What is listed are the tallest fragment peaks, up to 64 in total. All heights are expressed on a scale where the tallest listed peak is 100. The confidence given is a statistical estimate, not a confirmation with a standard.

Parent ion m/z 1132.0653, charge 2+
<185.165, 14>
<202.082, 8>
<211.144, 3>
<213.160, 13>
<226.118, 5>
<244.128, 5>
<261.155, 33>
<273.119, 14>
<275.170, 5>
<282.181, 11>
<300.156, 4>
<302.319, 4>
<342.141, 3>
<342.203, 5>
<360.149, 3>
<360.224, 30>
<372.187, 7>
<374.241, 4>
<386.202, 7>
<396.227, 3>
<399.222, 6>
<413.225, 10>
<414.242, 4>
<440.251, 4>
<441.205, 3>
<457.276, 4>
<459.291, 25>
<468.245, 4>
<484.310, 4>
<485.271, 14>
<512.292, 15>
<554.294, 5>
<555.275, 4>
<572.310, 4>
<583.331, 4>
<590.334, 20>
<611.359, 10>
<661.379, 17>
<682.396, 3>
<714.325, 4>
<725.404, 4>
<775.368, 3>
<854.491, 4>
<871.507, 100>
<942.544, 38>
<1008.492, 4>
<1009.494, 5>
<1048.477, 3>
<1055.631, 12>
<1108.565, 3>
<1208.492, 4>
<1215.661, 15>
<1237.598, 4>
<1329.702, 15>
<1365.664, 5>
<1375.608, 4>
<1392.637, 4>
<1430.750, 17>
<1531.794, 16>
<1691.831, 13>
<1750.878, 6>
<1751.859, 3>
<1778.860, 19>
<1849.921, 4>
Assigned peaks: 261.16 -> y2 +NK; 360.22 -> y3 +V; 459.29 -> y4 +V; 590.33 -> y5 +M; 661.38 -> y6 +A; 871.51 -> y8 +PL; 942.54 -> y9 +A; 1055.63 -> y10 +L; 1215.66 -> y11 +C[Carbamidomethyl]; 1329.70 -> y12 +N; 1430.75 -> y13 +T; 1531.79 -> y14 +T; 1691.83 -> y15 +C[Carbamidomethyl]; 1778.86 -> y16 +S; 213.16 -> b2 +VI; 485.27 -> b5 +SNA; 572.31 -> b6 +S; 1048.48 -> b10; 1208.49 -> b11 +C[Carbamidomethyl]; 1392.64 -> b13 +LA; 244.13 -> y2-NH3; 854.49 -> y8-NH3; 282.18 -> b3-H2O; 396.23 -> b4-H2O; 468.25 -> b5-NH3; 554.29 -> b6-H2O; 555.28 -> b6-NH3; 714.33 -> b7-H2O; 1375.61 -> b13-NH3; 185.17 -> a2; 457.28 -> a5; 202.08 -> internal SN; 211.14 -> internal PL; 273.12 -> internal SNA; 360.15 -> internal SNAS; 386.20 -> internal ISNA; 413.23 -> internal PLAM; 512.29 -> internal PLAMV; 611.36 -> internal PLAMVV
Best match: VISNASC[Carbamidomethyl]TTNC[Carbamidomethyl]LAPLAMVVNK (prob. 99%)
Formula: C94H163N27O31S3; Organism: Giardia duodenalis; Observed mass: 2262.116 Da; Stretches of unproven order: V1-I2, S3-A5, P14-L15, N20-K21

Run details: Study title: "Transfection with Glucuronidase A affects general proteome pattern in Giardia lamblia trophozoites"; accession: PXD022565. Sample organism: Giardia duodenalis assemblage B. Sample conditions: strain: WBC6; material: trophozoites; genotype: wild type (untransfected); medium: modified TYI-S-33. Digestion of the proteins employed trypsin. For these measurements the instrument was Q Exactive HF and fragmentation was done by HCD.